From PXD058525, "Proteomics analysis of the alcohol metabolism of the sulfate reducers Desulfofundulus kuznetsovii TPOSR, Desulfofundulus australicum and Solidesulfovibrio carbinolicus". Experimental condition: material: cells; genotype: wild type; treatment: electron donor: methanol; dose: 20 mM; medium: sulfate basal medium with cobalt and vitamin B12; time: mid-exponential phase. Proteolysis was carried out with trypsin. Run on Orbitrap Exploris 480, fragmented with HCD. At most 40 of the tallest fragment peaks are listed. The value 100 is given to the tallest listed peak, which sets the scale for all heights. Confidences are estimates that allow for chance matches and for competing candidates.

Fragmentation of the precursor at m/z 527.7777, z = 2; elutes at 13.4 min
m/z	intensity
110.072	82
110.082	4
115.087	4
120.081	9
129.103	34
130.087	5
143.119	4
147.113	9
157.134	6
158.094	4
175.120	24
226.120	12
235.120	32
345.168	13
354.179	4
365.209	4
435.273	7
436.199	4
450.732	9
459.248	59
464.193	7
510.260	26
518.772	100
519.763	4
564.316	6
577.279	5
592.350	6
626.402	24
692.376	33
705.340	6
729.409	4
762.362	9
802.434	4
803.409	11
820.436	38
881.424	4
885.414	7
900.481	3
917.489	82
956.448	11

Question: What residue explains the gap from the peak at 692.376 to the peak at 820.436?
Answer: Gap 128.060: glutamine (Q), residue mass 128.059.

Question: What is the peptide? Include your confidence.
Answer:
1. HPQQEFIR, near certain

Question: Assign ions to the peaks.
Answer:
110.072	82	immonium H
110.082	4	?
115.087	4	?
120.081	9	immonium F
129.103	34	?
130.087	5	?
143.119	4	?
147.113	9	?
157.134	6	?
158.094	4	y1-17
175.120	24	y1
226.120	12	internal PQ
235.120	32	b2
345.168	13	b3-18
354.179	4	internal PQQ
365.209	4	?
435.273	7	y3
436.199	4	?
450.732	9	y7-17(2+)
459.248	59	y7(2+)
464.193	7	?
510.260	26	?
518.772	100	precursor-18(2+)
519.763	4	?
564.316	6	y4
577.279	5	?
592.350	6	?
626.402	24	?
692.376	33	y5
705.340	6	?
729.409	4	?
762.362	9	?
802.434	4	?
803.409	11	y6-17
820.436	38	y6
881.424	4	?
885.414	7	?
900.481	3	?
917.489	82	y7
956.448	11	?